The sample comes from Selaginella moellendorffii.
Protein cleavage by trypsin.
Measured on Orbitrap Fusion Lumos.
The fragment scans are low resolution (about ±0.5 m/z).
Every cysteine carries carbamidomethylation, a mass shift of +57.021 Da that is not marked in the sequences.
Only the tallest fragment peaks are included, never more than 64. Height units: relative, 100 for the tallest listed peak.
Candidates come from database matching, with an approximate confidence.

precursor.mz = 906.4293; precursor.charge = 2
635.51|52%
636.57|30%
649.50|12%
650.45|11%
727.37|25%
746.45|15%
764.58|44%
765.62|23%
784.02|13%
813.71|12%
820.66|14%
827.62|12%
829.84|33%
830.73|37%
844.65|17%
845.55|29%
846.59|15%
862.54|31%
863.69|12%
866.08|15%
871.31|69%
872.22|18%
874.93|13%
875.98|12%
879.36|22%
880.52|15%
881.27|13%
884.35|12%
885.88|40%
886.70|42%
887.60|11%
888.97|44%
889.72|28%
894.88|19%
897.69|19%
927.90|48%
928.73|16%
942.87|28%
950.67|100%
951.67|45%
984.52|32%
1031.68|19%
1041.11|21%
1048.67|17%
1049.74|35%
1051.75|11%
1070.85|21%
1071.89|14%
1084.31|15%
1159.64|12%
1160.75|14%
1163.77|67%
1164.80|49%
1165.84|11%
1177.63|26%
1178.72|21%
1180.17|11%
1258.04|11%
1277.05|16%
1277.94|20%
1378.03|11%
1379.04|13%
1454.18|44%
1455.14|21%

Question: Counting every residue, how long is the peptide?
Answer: The peptide has 15 residues.

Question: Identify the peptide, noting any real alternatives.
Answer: GM(ox)ETTINVWEPYVEK - secure

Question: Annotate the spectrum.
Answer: y(5) at 635.51; b(6) at 649.50; b(7)-NH3 at 746.45; y(6) at 764.58; y(6) iso1 at 765.62; b(8)-H2O at 844.65; b(8)-NH3 at 845.55; b(8)-NH3 iso1 at 846.59; b(8) at 862.54; b(8) iso1 at 863.69; p-H2O++ at 897.69; y(7) at 950.67; y(7) iso1 at 951.67; y(8)-H2O or b(9)-NH3 at 1031.68; b(9) at 1048.67; y(8) at 1049.74; b(10)-H2O at 1159.64; b(10)-NH3 at 1160.75; y(9) at 1163.77; y(9) iso1 at 1164.80; b(10) at 1177.63; b(10) iso1 at 1178.72; y(11) at 1378.03